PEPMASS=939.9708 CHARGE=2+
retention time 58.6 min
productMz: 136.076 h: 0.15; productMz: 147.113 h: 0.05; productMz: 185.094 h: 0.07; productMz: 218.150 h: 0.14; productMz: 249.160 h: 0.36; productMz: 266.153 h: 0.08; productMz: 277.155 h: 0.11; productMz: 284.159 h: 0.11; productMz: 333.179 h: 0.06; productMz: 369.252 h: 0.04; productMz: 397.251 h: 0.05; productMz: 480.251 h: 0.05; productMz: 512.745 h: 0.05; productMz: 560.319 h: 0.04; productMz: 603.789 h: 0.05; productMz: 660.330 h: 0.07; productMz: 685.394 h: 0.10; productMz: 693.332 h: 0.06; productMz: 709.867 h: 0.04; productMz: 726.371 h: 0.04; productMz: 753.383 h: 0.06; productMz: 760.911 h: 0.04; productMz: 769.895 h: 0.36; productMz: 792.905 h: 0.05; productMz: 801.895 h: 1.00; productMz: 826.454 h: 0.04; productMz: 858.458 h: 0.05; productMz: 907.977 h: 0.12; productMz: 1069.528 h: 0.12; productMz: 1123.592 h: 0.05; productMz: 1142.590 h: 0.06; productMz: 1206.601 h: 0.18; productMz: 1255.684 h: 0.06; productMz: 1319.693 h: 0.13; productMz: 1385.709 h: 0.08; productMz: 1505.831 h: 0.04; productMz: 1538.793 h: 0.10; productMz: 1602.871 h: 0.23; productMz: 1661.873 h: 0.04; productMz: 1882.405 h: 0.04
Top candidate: YIPSVLHDVEM[Oxidation]VFDAK, 99%
Formula: C86H131N19O26S | Calculated mass: 1877.9233 Da | Backbone bonds with an ion: 10 of 15 | Taxon: Homo sapiens | Neutral mass: 1877.927 Da | Stretches of unproven order: H7-V12
Assignments: 136.08 Y immonium; 147.11 y1; 185.09 internal-PS; 218.15 y2; 249.16 a2; 277.16 b2; 333.18 y3; 480.25 y4; 560.32 b5; 603.79 y10++; 660.33 y11++; 709.87 y12++; 753.38 y13++; 792.91 y14-H2O++; 801.90 y14++; 858.46 y15++; 907.98 p-CH4SO++; 1538.79 y14-CH4SO

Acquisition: The sample analysed here came from Homo sapiens. Proteins were proteolysed with trypsin. The data were collected using HCD fragmentation.